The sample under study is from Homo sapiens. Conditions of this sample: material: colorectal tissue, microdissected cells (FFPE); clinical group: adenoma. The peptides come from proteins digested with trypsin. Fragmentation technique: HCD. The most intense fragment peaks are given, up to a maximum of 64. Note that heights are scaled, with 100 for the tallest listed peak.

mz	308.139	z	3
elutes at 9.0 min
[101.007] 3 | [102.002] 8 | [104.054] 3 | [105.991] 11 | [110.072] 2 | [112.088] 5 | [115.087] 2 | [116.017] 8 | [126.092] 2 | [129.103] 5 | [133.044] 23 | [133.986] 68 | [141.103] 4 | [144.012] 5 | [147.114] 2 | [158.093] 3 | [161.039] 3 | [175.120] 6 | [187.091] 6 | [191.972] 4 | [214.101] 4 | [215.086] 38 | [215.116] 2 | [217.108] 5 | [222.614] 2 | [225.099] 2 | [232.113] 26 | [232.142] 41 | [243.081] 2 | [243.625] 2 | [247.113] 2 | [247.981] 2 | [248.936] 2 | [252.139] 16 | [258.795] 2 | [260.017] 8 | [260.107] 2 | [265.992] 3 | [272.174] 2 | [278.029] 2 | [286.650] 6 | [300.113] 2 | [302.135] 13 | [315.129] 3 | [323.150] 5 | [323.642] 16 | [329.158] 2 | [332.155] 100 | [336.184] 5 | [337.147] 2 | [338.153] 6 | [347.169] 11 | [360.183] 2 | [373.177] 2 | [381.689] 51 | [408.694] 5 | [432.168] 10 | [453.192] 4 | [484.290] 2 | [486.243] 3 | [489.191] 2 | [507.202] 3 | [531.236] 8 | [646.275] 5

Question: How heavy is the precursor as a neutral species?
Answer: In daltons, 921.395, from (m/z − 1.00728) × 3.

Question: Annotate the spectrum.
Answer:
y1	175.120
y2	232.142
y3	347.169
y4++	252.139
y5++	332.155
y6++	381.689
b2	260.107
y1-NH3	158.093
y2-NH3	215.116
y3-H2O	329.158
y4-NH3	486.243
y4-NH3++	243.625
y5-NH3	646.275
y5-H2O++	323.150
y5-NH3++	323.642
y6-NH3++	373.177
a1	133.044
a2	232.113
prec-H2O+++	302.135
internal C[Carbamidomethyl]RD	432.168
internal C[Carbamidomethyl]RDG	489.191
internal VC[Carbamidomethyl]RD	531.236
R-NH3 immonium	112.088

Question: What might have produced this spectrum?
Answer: C[Carbamidomethyl]VC[Carbamidomethyl]RDGR - 0.99

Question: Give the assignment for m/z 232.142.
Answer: The peak at m/z 232.142 belongs to y2, i.e. the last 2 residues (GR), charge 1+.

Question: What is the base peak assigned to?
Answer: For m/z 332.155, the assignment is y5++: the last 5 residues (CRDGR), charge 2+.

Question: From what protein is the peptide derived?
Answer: Mucin-2 (MUC2, Q02817), residues 740 to 746 (not unique: other genes encoding it, 1).

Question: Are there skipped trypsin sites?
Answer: 1 in total, after R4.